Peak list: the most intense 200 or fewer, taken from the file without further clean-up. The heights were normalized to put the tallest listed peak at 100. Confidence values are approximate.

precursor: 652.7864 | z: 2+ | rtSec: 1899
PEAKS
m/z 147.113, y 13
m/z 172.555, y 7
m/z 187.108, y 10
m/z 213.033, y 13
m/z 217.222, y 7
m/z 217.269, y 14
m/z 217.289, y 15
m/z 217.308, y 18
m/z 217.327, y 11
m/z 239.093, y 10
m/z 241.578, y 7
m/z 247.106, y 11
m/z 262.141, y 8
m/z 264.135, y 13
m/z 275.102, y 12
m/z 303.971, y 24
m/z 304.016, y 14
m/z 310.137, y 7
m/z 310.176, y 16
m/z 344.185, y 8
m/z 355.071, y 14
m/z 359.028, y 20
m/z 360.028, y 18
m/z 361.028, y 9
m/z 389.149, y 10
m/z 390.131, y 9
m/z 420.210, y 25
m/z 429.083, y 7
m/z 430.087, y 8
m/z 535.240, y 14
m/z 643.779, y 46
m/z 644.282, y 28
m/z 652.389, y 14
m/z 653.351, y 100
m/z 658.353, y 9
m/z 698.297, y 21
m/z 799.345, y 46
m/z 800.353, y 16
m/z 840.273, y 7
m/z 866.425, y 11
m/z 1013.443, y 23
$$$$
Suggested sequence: QYDVTYDTGDK, confident, 99%
PTMs: none
Molecular formula: C56H81N13O23
Mass error: +1.1 ppm
Explained intensity: 41%
Bond coverage: 7 of 10
Observed mass: 1303.558 Da
Labelled peaks: y1 = 147.11; y2 = 262.14; y4 = 420.21; y5 = 535.24; y6 = 698.30; y7 = 799.35; y9 = 1013.44; b2-NH3 = 275.10; b3-H2O = 389.15; b3-NH3 = 390.13; a2 = 264.14; p-H2O++ = 643.78; p-H2O++ iso1 = 644.28; y7 iso1 = 800.35

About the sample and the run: This one is from Danio rerio. The protease here was trypsin. Data were collected with HCD fragmentation on Q Exactive HF.